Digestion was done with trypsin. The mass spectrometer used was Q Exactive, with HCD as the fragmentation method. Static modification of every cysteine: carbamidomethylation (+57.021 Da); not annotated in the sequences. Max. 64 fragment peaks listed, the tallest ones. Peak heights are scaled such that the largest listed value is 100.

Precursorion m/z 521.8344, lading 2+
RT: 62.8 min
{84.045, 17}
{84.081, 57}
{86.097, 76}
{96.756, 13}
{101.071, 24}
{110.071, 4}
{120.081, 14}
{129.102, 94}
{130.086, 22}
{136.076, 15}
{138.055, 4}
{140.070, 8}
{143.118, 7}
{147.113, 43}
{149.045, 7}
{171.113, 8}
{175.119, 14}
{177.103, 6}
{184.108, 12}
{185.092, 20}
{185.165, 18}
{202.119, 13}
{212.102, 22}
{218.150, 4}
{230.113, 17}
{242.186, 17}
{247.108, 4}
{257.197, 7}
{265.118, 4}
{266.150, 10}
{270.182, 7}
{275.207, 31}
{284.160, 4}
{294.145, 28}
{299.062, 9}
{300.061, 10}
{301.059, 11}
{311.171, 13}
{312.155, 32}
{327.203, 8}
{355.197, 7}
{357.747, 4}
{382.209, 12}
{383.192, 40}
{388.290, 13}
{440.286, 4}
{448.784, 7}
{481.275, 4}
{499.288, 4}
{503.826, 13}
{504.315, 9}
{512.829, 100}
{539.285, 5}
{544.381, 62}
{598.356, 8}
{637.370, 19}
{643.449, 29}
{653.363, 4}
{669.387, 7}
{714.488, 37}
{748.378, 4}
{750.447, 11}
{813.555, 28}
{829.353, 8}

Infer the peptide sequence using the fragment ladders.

Given a precursor m/z of 521.8344 and a charge of 2+, the neutral mass equals 1041.654 Da.

y-ion ladder, read starting at the C-terminus, from H2O plus a proton (19.018):
y1 147.113: +128.095 = K
y2 275.207: +128.094 = K
y3 388.290: +113.083 = L/I
y(n) 544.381: +156.091 = a gap consistent with R, or G + V
y(n) 643.449: +99.068 = V
y(n) 714.488: +71.039 = A
y(n) 813.555: +99.067 = V
Delta (MH+ - last y): 229.11 = a gap consistent with Q + T

b fragments, read from the N-terminus, starting with one proton (1.007):
b2 230.113: +229.106 = a gap consistent with Q + T
b(n) 499.288: +269.175 = a gap consistent with L/I + R

These singly charged ions give only part of the sequence: [gap 229.106]VAV[gap 156.091]LKK. Each L may be isoleucine.

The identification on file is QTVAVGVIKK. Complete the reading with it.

229.106: QT, 229.106 by calculation
156.091: GV, 156.090 by calculation
The peptide's calculated mass is 1041.655 Da.

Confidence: 0.99
Assigned peaks: imm(Q-17) 84.045, imm(K-17) 84.081, imm(L/I) 86.097, a1 101.071, y1-18 129.102, y1-17 130.086, VA-28 internal 143.118, y1 147.113, VA internal 171.113, a2 202.119, b2-18 212.102, b2 230.113, IK internal 242.186, y2-18 257.197, VAV internal 270.182, y2 275.207, b3-18 311.171, b3-17 312.155, VAVG internal 327.203, y7^2+ 357.747, b4-18 382.209, b4-17 383.192, y3 388.290, b9^2+ 448.784, b5-18 481.275, b5 499.288, prec-18^2+ 512.829, b6-17 539.285, y5 544.381, b7-18 637.370, y6 643.449, y7 714.488, b8-18 750.447, y8 813.555